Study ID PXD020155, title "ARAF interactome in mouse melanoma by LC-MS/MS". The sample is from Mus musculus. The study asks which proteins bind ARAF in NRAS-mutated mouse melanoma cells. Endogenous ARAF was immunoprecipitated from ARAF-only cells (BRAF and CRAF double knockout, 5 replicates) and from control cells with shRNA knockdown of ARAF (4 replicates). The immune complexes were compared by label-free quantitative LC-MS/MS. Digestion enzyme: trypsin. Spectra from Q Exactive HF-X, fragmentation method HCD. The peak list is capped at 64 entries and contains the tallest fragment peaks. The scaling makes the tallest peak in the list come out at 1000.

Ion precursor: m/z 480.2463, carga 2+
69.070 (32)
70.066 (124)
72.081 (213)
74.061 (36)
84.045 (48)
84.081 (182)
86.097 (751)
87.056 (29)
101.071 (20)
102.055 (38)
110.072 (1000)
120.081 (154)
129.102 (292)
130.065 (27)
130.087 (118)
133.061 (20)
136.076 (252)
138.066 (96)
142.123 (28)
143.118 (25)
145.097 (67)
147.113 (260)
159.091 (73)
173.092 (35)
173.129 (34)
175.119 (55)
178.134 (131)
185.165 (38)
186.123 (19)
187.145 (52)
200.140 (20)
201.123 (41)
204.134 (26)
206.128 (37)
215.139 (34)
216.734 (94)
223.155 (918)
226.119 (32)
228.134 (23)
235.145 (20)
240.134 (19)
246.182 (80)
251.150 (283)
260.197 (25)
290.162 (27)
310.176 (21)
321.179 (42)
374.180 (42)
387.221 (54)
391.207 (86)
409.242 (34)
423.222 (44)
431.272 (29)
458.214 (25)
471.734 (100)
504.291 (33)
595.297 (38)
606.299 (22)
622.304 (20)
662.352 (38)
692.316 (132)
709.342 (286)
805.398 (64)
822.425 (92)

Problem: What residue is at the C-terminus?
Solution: N (asparagine).

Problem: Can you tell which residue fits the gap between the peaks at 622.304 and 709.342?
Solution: Gap 87.038: serine (S), residue mass 87.032.

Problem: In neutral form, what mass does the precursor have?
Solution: It is 958.478 Da, since (m/z − 1.00728) × 2 gives that value.

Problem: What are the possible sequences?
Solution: HISFRWN, 98%

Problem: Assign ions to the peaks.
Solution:
y1: 133.061
y4: 622.304
y5: 709.342
y6: 822.425
b2: 251.150
b5++: 321.179
y3-NH3: 458.214
y5-NH3: 692.316
y6-NH3: 805.398
a2: 223.155
prec-NH3++: 471.734
internal IS-CO: 173.129
internal IS: 201.123
internal SFR: 391.207
internal ISFR: 504.291
L/I immonium: 86.097
N immonium: 87.056
H immonium: 110.072
F immonium: 120.081
W immonium: 159.091

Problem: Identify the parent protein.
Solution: Cytoplasmic polyadenylation element-binding protein 4 (Cpeb4, Q7TN98), residues 723 to 729.

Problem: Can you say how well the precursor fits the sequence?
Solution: Since the calculated m/z is 480.2459, the error works out to +0.7 ppm.

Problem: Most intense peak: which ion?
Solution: m/z 110.072 is identified as H immonium, representing the immonium ion of histidine.

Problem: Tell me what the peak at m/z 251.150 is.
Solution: mz=251.150; ion=b2; description=the first 2 residues (HI), charge 1+